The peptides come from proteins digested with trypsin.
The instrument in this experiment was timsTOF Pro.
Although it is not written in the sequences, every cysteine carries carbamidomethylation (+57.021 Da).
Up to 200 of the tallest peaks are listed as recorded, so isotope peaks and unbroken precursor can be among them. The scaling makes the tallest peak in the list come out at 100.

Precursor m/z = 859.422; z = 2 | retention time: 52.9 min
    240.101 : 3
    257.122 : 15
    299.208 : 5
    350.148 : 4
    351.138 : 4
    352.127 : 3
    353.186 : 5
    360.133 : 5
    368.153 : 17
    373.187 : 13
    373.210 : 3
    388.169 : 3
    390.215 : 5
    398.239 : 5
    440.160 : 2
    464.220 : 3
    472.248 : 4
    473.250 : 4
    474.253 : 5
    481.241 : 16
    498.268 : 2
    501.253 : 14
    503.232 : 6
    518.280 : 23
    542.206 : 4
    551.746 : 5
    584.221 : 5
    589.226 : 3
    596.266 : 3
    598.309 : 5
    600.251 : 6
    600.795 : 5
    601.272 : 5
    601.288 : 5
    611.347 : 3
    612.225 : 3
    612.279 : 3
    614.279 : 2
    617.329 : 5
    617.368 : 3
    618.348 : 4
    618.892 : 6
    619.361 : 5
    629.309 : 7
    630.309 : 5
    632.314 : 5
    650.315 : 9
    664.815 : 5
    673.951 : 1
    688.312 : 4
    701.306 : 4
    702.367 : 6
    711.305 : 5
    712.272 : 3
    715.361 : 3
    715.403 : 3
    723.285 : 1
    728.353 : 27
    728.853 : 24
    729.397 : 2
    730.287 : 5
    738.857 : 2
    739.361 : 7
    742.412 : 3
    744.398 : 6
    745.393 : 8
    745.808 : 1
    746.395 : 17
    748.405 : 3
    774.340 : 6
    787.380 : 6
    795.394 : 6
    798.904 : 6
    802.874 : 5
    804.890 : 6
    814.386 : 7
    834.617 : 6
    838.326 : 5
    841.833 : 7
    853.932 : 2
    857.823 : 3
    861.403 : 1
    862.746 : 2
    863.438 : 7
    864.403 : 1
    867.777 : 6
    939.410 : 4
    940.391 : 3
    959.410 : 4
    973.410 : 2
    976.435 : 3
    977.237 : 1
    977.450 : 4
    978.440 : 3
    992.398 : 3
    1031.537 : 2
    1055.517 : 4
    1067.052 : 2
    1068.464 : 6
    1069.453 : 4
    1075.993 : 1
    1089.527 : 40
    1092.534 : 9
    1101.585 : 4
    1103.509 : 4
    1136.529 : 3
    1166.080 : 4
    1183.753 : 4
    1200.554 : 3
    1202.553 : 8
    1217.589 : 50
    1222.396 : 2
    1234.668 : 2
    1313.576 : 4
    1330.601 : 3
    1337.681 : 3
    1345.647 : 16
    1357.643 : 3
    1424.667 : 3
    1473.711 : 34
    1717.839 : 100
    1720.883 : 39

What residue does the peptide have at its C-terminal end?
K (lysine).

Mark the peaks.
518.280  y4
746.395  y6 +EV
861.403  y7 +D
976.435  y8 +D
1089.527  y9 +L
1217.589  y10 +Q
1345.647  y11 +Q
1473.711  y12 +Q
802.874  y13^2 +M
373.187  b3 +LMQ
501.253  b4 +Q
629.309  b5 +Q
1200.554  b10
959.410  y8-NH3
600.795  y10-NH3^2
664.815  y11-NH3^2
728.353  y12-H2O^2
612.279  b5-NH3
1424.667  b12-H2O
473.250  a4
1717.839  p
498.268  internal QQQL
630.309  b5 M+1
728.853  y12-H2O^2 M+1

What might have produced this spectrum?
LMQQQLDDEVEIEK
Confidence in the match: 99%
Close rivals: none

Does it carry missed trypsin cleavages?
There are none.

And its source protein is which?
ATP-dependent Clp protease ATP-binding subunit ClpX (clpX, A0A1J7BT48), residues 94 to 107.

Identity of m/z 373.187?
That peak, m/z 373.187, is b3: the first 3 residues (LMQ), charge 1+.

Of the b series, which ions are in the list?
b3, b4, b5 and b10.